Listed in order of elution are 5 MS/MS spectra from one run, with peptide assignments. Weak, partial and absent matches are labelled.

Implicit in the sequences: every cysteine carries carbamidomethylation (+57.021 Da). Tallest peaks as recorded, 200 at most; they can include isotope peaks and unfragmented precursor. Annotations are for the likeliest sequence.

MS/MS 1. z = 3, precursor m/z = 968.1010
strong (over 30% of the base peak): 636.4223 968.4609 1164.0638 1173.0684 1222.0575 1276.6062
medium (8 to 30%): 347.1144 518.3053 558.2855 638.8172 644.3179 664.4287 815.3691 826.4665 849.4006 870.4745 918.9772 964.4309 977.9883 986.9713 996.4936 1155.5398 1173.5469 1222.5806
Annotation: y(4) = 518.31; y(7) +TDD = 849.40; y(8) +D = 964.43; y(11) +PSK = 1276.61; y(11)^2 = 638.82; y(21)^2 = 1173.55; y(22)^2 +P = 1222.06; y(18)-98^2 = 986.97; y(22)-98^2 = 1173.07
Top candidate: LSSGDPSTSPSLSQTT[+79.9663]PSKDTDDQSRK (tentative); alternatively LSSGDPSTSPS[+79.9663]LSQTTPSKDTDDQSRK (speculative); alternatively LSSGDPSTSPSLS[+79.9663]QTTPSKDTDDQSRK (speculative); alternatively LSSGDPSTS[+79.9663]PSLSQTTPSKDTDDQSRK (speculative)

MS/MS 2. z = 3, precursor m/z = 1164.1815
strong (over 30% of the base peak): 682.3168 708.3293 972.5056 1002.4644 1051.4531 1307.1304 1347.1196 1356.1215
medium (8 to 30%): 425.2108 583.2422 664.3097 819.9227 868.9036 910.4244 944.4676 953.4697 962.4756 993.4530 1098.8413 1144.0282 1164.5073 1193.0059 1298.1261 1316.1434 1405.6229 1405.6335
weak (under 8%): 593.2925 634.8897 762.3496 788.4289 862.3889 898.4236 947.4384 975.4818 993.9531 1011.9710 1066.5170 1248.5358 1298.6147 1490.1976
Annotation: y(7) = 788.43; y(9) +PS = 972.51; y(15)^2 = 868.90; y(18)^2 +PST[+79.9663] = 1051.45; y(21)^2 +PAD = 1193.01; b(7) = 583.24; b(8) +V = 682.32; y(15)-98^2 = 819.92; y(16)-98^2 = 910.42; y(18)-98^2 = 1002.46; y(21)-98^2 = 1144.03; y(22)-17^2 = 1248.54; y(25)-98^2 = 1356.12; b(8)-18 = 664.31; b(9)-17 = 762.35
Top candidate: GGQGDPAVPAQQPADPST[+79.9663]PERQSS[+79.9663]PSGSEQLVR (fair); alternatively GGQGDPAVPAQQPADPST[+79.9663]PERQS[+79.9663]SPSGSEQLVR (speculative); alternatively GGQGDPAVPAQQPADPS[+79.9663]TPERQSS[+79.9663]PSGSEQLVR (speculative)

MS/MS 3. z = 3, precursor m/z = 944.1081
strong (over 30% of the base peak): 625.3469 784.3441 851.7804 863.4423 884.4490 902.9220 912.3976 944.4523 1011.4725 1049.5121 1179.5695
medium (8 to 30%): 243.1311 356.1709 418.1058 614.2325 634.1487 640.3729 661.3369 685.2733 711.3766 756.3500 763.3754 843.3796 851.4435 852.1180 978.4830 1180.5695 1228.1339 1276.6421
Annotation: y(7) = 863.44; y(8) +D = 978.48; y(9) +A = 1049.51; y(11) +NI = 1276.64; b(3) +[+42.0106]-AHS[+79.9663] = 418.11; b(5) +PV = 614.23; b(6) +A = 685.27; b(7) +V = 784.34; b(8) +Q = 912.40; b(9) +V = 1011.47
Top candidate: [+42.0106]-AHS[+79.9663]PVAVQVPGM[+15.9949]QNNIADPEELFTK (good)

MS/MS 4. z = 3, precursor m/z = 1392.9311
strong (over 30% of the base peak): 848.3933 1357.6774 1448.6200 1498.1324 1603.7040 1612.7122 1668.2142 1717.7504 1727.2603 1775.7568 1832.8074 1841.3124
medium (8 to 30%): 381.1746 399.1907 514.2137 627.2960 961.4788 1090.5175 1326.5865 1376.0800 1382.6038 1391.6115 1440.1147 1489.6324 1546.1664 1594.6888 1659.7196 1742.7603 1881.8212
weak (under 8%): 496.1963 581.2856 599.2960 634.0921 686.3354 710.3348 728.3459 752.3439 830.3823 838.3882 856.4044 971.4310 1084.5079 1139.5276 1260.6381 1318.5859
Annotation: y(7) = 848.39; y(8) +L = 961.48; y(9) +E = 1090.52; y(11) +GL = 1260.64; y(12) +P = 1357.68; y(15) +MSS[+79.9663] = 1742.76; y(24)^2 = 1440.11; y(27)^2 +LVD = 1603.70; y(30)^2 +TQD = 1775.76; b(4) = 399.19; b(5) +D = 514.21; b(6) +I = 627.30; b(7) +T = 728.35; b(8) +Q = 856.40; b(9) +D = 971.43; b(10) +L = 1084.51; y(7)-18 = 830.38; y(14)-17 = 1594.69; y(23)-98^2 = 1326.59; y(25)-98^2 = 1448.62; y(26)-98^2 = 1498.13; b(4)-18 = 381.17; b(5)-18 = 496.20; b(7)-18 = 710.33; b(8)-18 = 838.39
Top candidate: DPSVDITQDLVDESEEERFDDMSS[+79.9663]PGLELPSCELSR (fair); alternatively DPSVDITQDLVDESEEERFDDMS[+79.9663]SPGLELPSCELSR (speculative)

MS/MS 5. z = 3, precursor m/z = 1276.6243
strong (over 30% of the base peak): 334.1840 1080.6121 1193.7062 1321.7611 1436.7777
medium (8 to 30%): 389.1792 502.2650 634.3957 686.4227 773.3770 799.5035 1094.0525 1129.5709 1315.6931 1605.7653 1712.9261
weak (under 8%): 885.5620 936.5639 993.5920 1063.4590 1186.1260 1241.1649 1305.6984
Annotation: y(6) = 686.42; y(7) +L = 799.50; y(8) +H = 936.56; y(9) +G = 993.59; y(10) +S = 1080.61; y(11) +L = 1193.71; y(13) +GA = 1321.76; y(14) +D = 1436.78; y(16) +YI = 1712.93; b(5)-18 = 502.27; b(8)-18 = 773.38
Top candidate: GYLVSVDGYMNMQLANTEEYIDGALSGHLGEVLIR (good)

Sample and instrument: The biological source of the sample is Homo sapiens. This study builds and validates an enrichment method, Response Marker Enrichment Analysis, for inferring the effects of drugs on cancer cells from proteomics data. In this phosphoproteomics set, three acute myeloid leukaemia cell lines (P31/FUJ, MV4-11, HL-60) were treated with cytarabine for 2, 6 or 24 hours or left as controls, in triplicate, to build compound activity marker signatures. The digestion used trypsin. Instrument for these spectra: Q Exactive.